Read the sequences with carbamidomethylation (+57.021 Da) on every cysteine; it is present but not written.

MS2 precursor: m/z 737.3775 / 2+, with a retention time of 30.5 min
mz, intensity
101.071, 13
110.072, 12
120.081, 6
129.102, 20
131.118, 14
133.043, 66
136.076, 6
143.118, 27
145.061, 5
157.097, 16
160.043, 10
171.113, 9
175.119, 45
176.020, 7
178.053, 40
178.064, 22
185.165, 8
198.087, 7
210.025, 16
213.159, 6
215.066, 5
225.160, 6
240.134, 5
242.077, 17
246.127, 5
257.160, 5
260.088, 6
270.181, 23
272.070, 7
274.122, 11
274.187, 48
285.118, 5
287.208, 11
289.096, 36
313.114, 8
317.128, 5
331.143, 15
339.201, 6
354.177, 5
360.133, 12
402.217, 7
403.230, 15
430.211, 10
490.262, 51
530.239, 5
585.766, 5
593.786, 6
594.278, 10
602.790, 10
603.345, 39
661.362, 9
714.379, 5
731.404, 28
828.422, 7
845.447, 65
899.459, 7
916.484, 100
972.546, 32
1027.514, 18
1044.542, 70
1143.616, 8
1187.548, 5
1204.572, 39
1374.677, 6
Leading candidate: VGLCQANQLSEVR (confidence 99%)
Molecular formula: C60H104N20O21S
Bonds covered: 12 of 12
From protein: VWFD domain-containing protein (BOX15_Mlig008746g5, A0A267G4B8)
Protein's organism: Macrostomum lignano
Stretches of unproven order: none
Assigned peaks:
916.48	y8
1044.54	y9
133.04	imm C(cam)
845.45	y7
490.26	y4
274.19	y2
175.12	y1
1204.57	y10
603.35	y5
289.10	int. CQ
731.40	y6
143.12	int. GL-CO
270.18	b3
129.10	a2
1027.51	y9-NH3
157.10	b2
331.14	int. GLC
403.23	y3
101.07	imm Q
360.13	int. CQA
274.12	int. LC
430.21	b4
602.79	y10^2
594.28	y10-NH3^2
171.11	int. GL
402.22	a4
899.46	y8-NH3
828.42	y7-NH3
593.79	y10-H2O^2
1374.68	y12
1187.55	y10-NH3
714.38	y6-NH3
246.13	int. LC-CO
257.16	y2-NH3

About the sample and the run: Species: Macrostomum lignano. Experimental condition: strain: DV1; material: adhesive footprints. Enzyme: trypsin. How were the spectra acquired? On Q Exactive, using HCD.